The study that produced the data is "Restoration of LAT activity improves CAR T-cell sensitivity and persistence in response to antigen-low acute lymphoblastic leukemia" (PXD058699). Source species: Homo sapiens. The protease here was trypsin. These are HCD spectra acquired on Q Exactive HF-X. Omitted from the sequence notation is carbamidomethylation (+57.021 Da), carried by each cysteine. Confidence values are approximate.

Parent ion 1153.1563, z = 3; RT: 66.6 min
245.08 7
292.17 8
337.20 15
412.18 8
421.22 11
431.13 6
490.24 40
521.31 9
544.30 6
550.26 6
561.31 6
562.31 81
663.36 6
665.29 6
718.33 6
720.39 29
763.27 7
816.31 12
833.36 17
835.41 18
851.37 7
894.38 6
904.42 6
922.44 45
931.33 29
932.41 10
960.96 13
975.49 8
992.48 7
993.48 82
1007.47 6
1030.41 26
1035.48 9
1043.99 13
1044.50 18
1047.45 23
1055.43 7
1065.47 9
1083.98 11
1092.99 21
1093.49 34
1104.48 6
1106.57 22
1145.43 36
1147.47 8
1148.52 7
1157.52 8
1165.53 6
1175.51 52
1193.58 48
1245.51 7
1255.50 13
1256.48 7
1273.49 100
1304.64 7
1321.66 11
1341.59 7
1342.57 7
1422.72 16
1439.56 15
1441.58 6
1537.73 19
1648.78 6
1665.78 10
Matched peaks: y3 +GEK(+4.03) 337.20 | y5 +PQ 562.31 | y6 +T 663.36 | y7 +G 720.39 | y8 +D 835.41 | y9 +S 922.44 | y10 +A 993.48 | y11 +I 1106.57 | y13 +QS 1321.66 | y14 +T 1422.72 | y15 +D 1537.73 | y16 +Q 1665.78 | y19++ +PSA 960.96 | y21++ +PS(+79.97) 1092.99 | b2 +R(+6.02)E 292.17 | b3 +E 421.22 | b6 +S(+79.97)PM 816.31 | b7 +D 931.33 | b8 +V 1030.41 | b9 +D 1145.43 | b10 +Q 1273.49 | y5-H2O 544.30 | y13-NH3 1304.64 | y16-NH3 1648.78 | y21-H3PO4++ 1043.99 | y21-H2O++ 1083.98 | y23-H3PO4++ 1165.53 | b4-H3PO4 490.24 | b6-H3PO4 718.33 | b7-H3PO4 833.36 | b9-H3PO4 1047.45 | b10-H3PO4 1175.51 | b12-H3PO4 1439.56 | prec-NH3+++ 1147.47 | y21-H3PO4++ 13C 1044.50 | y21++ 13C 1093.49
Proposed sequence: R(+6.02)EES(+79.97)PMDVDQPS(+79.97)PSAQDTQSIASDGTPQGEK(+4.03) (high)
Elemental formula: C126[13C]6H209[2H]4N39O63P2S
Monoisotopic mass: 3456.4311 Da
Precursor mass error: +4.6 ppm
Cleavages seen: 20 of 30
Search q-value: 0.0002
Source protein: E3 ubiquitin-protein ligase HUWE1 (HUWE1, Q7Z6Z7)
Species: Homo sapiens
Measured neutral mass: 3456.447 Da